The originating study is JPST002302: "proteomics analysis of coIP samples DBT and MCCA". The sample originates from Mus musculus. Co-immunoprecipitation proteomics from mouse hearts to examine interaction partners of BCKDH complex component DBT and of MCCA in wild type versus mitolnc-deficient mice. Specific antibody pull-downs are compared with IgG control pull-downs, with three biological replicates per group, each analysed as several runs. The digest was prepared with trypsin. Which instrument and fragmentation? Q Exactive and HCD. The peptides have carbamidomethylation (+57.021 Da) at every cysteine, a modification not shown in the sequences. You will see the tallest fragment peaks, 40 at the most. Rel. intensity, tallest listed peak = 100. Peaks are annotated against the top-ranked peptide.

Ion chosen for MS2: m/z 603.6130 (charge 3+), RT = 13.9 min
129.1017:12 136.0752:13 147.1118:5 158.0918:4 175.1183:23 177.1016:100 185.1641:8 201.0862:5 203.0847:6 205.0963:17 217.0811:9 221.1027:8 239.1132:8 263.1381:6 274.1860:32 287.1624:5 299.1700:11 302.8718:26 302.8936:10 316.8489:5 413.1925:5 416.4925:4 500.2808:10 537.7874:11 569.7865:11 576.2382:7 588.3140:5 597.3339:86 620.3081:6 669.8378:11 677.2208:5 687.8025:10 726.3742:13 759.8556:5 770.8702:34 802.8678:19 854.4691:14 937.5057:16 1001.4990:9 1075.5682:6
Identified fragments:
175.1183 y1
274.1860 y2
500.2808 y4
597.3339 y5
299.1700 y5²⁺
726.3742 y6
854.4691 y7
1001.4990 y8
569.7865 y9²⁺
620.3081 y10²⁺
802.8678 y13²⁺
205.0963 b2
158.0918 y1-NH3
937.5057 y8-CH4SO
537.7874 y9-CH4SO²⁺
770.8702 y13-CH4SO²⁺
177.1016 a2
221.1027 int(TH-H2O)
239.1132 int(TH)
413.1925 int(HM[Oxidation]K)
136.0752 immonium Y
Peptide call: GFSDYTHM[Oxidation]KEPPEVR, probability 0.99
Monoisotopic mass: 1807.8199 Da | Error: -1.5 ppm | Explained intensity: 75% | Backbone bonds with an ion: 10 of 14